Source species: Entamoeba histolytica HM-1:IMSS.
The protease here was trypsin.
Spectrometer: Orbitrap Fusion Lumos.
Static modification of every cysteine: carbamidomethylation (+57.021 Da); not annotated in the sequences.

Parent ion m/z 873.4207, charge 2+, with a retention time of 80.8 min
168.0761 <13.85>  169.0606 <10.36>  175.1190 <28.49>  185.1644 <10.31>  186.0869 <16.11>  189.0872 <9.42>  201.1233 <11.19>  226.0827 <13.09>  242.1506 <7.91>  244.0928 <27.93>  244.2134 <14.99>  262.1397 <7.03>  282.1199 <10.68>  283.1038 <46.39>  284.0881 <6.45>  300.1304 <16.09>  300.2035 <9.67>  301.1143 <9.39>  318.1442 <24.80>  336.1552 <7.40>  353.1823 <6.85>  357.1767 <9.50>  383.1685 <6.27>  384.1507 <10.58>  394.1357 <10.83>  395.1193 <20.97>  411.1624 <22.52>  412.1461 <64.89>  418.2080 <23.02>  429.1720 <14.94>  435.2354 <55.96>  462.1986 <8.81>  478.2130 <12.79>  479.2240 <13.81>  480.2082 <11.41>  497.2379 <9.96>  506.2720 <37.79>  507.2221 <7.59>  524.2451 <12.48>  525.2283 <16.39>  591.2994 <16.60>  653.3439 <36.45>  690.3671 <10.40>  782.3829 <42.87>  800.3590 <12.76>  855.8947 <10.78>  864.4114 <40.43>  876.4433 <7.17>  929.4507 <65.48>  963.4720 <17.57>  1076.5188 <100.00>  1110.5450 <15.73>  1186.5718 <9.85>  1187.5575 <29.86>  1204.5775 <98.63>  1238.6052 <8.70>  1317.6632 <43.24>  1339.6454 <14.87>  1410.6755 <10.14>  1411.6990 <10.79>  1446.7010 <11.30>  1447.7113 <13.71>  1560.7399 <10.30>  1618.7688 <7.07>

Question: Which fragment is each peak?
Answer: 175.1190 -> y1 +R | 435.2354 -> y3 +PY | 506.2720 -> y4 +A | 653.3439 -> y5 +F | 782.3829 -> y6 +E | 929.4507 -> y7 +F | 1076.5188 -> y8 +F | 1204.5775 -> y9 +Q | 1317.6632 -> y10 +L | 1446.7010 -> y11 +E | 1560.7399 -> y12 +N | 186.0869 -> b2 +QG | 300.1304 -> b3 +N | 429.1720 -> b4 +E | 418.2080 -> y3-NH3 | 1186.5718 -> y9-H2O | 1187.5575 -> y9-NH3 | 168.0761 -> b2-H2O | 169.0606 -> b2-NH3 | 282.1199 -> b3-H2O | 283.1038 -> b3-NH3 | 411.1624 -> b4-H2O | 412.1461 -> b4-NH3 | 524.2451 -> b5-H2O | 525.2283 -> b5-NH3 | 800.3590 -> b7-NH3 | 864.4114 -> precursor-H2O^2+ | 226.0827 -> internal-NE-H2O | 242.1506 -> internal-LQ | 244.0928 -> internal-NE | 301.1143 -> internal-GNE | 357.1767 -> internal-NEL | 1447.7113 -> y11 isotope

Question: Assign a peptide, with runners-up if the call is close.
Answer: QGNELQFFEFAPYR
Reliability: confident